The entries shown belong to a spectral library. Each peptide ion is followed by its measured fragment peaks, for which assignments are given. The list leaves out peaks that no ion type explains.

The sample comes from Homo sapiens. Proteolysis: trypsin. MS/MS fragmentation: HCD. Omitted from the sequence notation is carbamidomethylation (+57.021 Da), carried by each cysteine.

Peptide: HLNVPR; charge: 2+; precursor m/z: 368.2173
110.072, 895 "immonium H"
112.087, 18 "immonium R-NH3"
158.092, 21 "y1-NH3+"
175.119, 140 "y1+"
223.156, 552 "a2+"
251.151, 371 "b2+"
255.146, 260 "y2-NH3+"
272.172, 124 "y2+"
347.184, 33 "b3-H2O+"
371.241, 32 "y3+"
468.258, 63 "y4-NH3+"
485.284, 999 "y4+"
598.369, 972 "y5+"
Posterior probability: 99%

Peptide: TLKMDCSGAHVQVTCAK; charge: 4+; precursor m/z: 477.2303
101.072, 121 "immonium Q"
101.108, 31 "immonium K"
104.053, 82 "immonium M"
110.072, 357 "immonium H"
129.102, 999 "y1-H2O+"
130.086, 175 "y1-NH3+"
133.043, 146 "immonium C(cam)"
147.113, 262 "y1+"
187.144, 566 "a2+"
197.128, 30 "b2-H2O+"
201.122, 169 "y2-NH3+"
215.139, 280 "b2+"
218.150, 92 "y2+"
266.125, 65 "internal-GAH"
375.168, 26 "b6++"
378.182, 87 "y3+"
471.749, 88 "y8++"
479.227, 123 "y4+"
535.773, 116 "y10++"
564.594, 110 "y15+++"
578.296, 90 "y5+"
579.293, 120 "y11++"
602.282, 43 "y16+++"
659.306, 74 "y12++"
689.329, 78 "y6-NH3+"
706.360, 123 "y6+"
716.819, 91 "y13++"
782.338, 131 "y14++"
805.422, 152 "y7+"
Posterior probability: 99%

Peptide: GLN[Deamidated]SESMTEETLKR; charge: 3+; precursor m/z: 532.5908
143.118, 999 "a2+"
158.093, 33 "y1-NH3+"
171.113, 170 "b2+"
175.072, 87 "internal-N[Deamidated]S-CO"
175.119, 198 "y1+"
185.056, 54 "internal-N[Deamidated]S-H2O"
189.087, 124 "internal-SE-CO"
191.086, 49 "internal-SM-CO"
199.071, 68 "internal-SE-H2O"
201.124, 33 "internal-LN[Deamidated]-CO"
203.067, 142 "internal-N[Deamidated]S"
217.082, 109 "internal-SE"
219.080, 38 "internal-SM"
229.118, 63 "internal-LN[Deamidated]"
258.146, 42 "a3+"
286.104, 70 "internal-SES-H2O"
286.141, 55 "b3+"
303.215, 57 "y2+"
304.115, 66 "internal-SES"
314.099, 166 "internal-N[Deamidated]SE-H2O"
332.109, 51 "internal-N[Deamidated]SE"
379.216, 30 "y6-H2O++"
416.299, 52 "y3+"
419.142, 42 "internal-N[Deamidated]SES"
438.744, 42 "y7++"
495.259, 30 "y8-H2O++"
504.265, 32 "y8++"
517.346, 134 "y4+"
547.780, 118 "y9++"
603.296, 26 "y10-H2O++"
612.303, 28 "y10++"
646.389, 183 "y5+"
655.820, 38 "y11++"
704.326, 25 "y12-H2O++"
704.829, 27 "y12-H2O++ isotope"
713.331, 52 "y12++"
757.424, 37 "y6-H2O+"
775.432, 271 "y6+"
858.471, 45 "y7-H2O+"
876.480, 597 "y7+"
1007.520, 186 "y8+"
1094.553, 247 "y9+"
1223.601, 37 "y10+"
Posterior probability: 99%

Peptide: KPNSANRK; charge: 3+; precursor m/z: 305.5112
112.088, 52 "immonium R-NH3"
129.103, 304 "y1-H2O+"
130.087, 139 "y1-NH3+"
147.113, 133 "y1+"
184.109, 125 "internal-PN-CO"
212.103, 249 "internal-PN"
299.835, 274 "parent-NH3+++"
303.213, 43 "y2+"
345.189, 73 "y6++"
376.199, 44 "b7-NH3++"
384.711, 47 "b7++"
385.202, 206 "y7-NH3++"
393.714, 999 "y7++"
400.232, 67 "y3-NH3+"
410.205, 41 "b4-NH3+"
417.257, 220 "y3+"
488.299, 126 "y4+"
558.298, 42 "y5-NH3+"
575.326, 410 "y5+"
672.343, 146 "y6-NH3+"
689.370, 542 "y6+"
Posterior probability: 99%